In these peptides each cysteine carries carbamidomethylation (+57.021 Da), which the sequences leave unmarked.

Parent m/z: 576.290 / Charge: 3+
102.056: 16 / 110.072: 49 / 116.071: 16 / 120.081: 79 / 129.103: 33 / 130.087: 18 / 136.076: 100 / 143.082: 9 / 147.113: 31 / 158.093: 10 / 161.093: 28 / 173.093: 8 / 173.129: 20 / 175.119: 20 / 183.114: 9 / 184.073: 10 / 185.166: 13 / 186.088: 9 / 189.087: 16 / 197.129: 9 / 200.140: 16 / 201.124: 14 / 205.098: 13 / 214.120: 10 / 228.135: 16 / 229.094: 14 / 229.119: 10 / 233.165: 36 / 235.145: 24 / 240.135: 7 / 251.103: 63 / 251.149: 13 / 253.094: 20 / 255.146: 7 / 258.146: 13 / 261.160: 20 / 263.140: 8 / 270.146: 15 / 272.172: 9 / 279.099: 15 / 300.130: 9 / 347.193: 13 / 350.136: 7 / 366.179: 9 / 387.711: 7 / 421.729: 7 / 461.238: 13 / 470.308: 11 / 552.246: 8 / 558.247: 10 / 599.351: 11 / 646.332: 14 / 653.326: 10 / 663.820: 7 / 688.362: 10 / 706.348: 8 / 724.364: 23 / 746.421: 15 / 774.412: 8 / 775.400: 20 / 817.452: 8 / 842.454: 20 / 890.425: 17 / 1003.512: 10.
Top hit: TSVLHDALN(deam)SINNAEK - 0.99
Modifications: deamidation on N9 | Monoisotopic mass: 1725.8533 Da | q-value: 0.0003 | From protein: Small ribosomal subunit protein uS8 (crp-27, Q7RV75) | Species: Neurospora crassa | Observed mass: 1725.848 Da | Order not shown by the fragments: T1-S2, V3-L4, H5-D6, I11-N12, A14-E15
Peak identities: y1 (147.113), y3 (347.193), y4 (461.238), y6 (688.362), y7 (775.400), y8 (890.425), y9 (1003.512), y12^2+ (663.820), b2 (189.087), b6 (653.326), b7 (724.364), y1-H2O (129.103), y1-NH3 (130.087), y2-H2O (258.146), y5-NH3 (558.247), b3-H2O (270.146), b7-H2O (706.348), a2 (161.093), internal-NNA (300.130), internal-LHD (366.179), E immonium (102.056), H immonium (110.072)

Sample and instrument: This one is from Neurospora crassa. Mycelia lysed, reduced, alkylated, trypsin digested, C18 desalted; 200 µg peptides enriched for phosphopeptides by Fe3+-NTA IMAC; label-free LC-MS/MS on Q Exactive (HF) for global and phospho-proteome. Recorded for this sample: strain: FGSC 2489; genotype: wild type; medium: Vogel's salts, pre-grown on 2% sucrose; treatment: cellobiose; dose: 0.5%; time: 2 minute. Protease: trypsin.